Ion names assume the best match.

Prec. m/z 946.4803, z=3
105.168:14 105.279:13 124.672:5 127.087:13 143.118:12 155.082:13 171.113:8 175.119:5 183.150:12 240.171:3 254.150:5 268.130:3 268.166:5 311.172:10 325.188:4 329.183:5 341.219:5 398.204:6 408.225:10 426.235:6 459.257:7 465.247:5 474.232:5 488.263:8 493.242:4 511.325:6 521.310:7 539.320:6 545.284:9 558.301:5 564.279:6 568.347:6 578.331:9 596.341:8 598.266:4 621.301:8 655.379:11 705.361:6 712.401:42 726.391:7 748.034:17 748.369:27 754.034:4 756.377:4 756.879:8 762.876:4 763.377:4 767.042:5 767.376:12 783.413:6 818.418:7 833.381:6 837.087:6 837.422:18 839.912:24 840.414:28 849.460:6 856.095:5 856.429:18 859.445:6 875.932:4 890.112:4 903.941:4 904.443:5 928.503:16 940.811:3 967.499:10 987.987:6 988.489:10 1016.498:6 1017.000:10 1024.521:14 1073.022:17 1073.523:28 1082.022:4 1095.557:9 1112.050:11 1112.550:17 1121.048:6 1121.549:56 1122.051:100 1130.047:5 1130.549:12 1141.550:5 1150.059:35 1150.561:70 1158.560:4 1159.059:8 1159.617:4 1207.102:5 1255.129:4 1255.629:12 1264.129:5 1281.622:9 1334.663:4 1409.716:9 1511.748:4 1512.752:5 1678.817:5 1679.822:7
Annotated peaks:
a2+ 143.118
b2+ 171.113
y1+ 175.119
b3-H2O+ 254.150
internal GPP(ox) 268.130
internal GPI 268.166
b4-H2O+ 311.172
internal GPIG 325.188
b4+ 329.183
internal PGDK 398.204
b5-H2O+ 408.225
b5+ 426.235
internal PP(ox)GPAG 493.242
a6+ 511.325
b6-H2O+ 521.310
b6+ 539.320
y6+ 558.301
a7+ 568.347
b7-H2O+ 578.331
b7+ 596.341
y16++ 705.361
y8+ 726.391
y17++ 762.876
y17++ M+1 763.377
y9+ 783.413
y19++ 839.912
y19++ M+1 840.414
y30+++ 856.095
y21++ 903.941
y21++ M+1 904.443
p-NH3+++ 940.811
y11+ 967.499
y23++ 987.987
y23++ M+1 988.489
y24++ 1016.498
y24++ M+1 1017.000
y12+ 1024.521
y25++ 1073.022
y25++ M+1 1073.523
y13+ 1095.557
y26-H2O++ 1112.550
y26++ 1121.549
y26++ M+1 1122.051
y27-NH3++ 1141.550
y27++ 1150.059
y27++ M+1 1150.561
b14+ 1159.617
y29++ 1255.129
y15+ 1281.622
y16+ 1409.716
y19+ 1678.817
y19+ M+1 1679.822
Best hit: GLTGPIGPP(ox)GPAGAPGDKGEAGPSGPAGPTGAR 0.90
Molecular formula: C121H193N37O42
Precursor mass error: +3.1 ppm
Backbone bonds with an ion: 21 of 32
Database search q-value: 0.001
Neutral mass: 2836.419 Da

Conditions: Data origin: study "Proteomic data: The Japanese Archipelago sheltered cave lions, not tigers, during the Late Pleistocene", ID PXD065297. Experimental condition: organism: Panthera leo; material: bone; setting: modern museum specimen; extract: ammonium bicarbonate extraction, trypsin digestion. Proteins were cut into peptides with trypsin. The instrument in this experiment was Orbitrap Exploris 480; ions were fragmented by HCD.